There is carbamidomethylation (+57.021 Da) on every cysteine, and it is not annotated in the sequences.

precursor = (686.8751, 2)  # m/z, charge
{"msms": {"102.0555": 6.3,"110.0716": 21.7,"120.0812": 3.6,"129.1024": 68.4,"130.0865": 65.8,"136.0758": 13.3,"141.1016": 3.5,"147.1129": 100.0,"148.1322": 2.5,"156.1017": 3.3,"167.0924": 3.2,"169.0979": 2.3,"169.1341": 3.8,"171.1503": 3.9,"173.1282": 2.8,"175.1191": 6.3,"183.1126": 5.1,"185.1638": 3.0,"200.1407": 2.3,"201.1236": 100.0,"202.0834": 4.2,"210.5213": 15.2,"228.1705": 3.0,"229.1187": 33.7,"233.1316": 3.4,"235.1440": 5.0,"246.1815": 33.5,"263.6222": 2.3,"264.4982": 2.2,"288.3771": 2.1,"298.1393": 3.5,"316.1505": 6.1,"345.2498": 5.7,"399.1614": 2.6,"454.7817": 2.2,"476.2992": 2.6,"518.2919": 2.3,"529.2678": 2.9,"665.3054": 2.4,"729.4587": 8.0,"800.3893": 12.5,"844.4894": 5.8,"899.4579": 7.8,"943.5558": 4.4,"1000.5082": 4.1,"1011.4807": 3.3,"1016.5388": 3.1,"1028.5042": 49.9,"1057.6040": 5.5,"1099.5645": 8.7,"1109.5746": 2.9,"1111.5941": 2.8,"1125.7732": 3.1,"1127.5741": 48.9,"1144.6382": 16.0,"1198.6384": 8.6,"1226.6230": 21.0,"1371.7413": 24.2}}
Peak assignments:
Imm-E: 102.0555
y1-H2O: 129.1024
y1-NH3: 130.0865
y1: 147.1129
a2: 201.1236
SN internal: 202.0834
y2-H2O: 228.1705
b2: 229.1187
y2: 246.1815
b3-H2O: 298.1393
b3: 316.1505
y3: 345.2498
b5: 529.2678
y6: 729.4587
b7: 800.3893
y7: 844.4894
b8: 899.4579
y8: 943.5558
a9: 1000.5082
b9-NH3: 1011.4807
b9: 1028.5042
y9: 1057.6040
b10: 1127.5741
y10: 1144.6382
Candidate: DLSNVDRVEVVK
Match confidence: high
PTMs: none
Calculated monoisotopic mass: 1371.7358 Da
Error: -0.1 ppm
Bond coverage: 10 of 11
Observed mass: 1371.736 Da

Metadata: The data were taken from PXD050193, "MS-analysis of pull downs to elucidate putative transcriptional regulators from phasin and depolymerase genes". The specimen is from Cupriavidus necator H16. Experimental condition: strain: Re2058/pCB113 (derived from H16); material: promoter pull-down eluate from crude protein extract; medium: mineral salts medium with canola oil and urea; treatment: promoter DNA pull-down. The peptides result from digestion with trypsin. For these measurements the instrument was Q Exactive HF. Processing: isotope clusters collapsed and converted to charge 1; other peaks left as measured.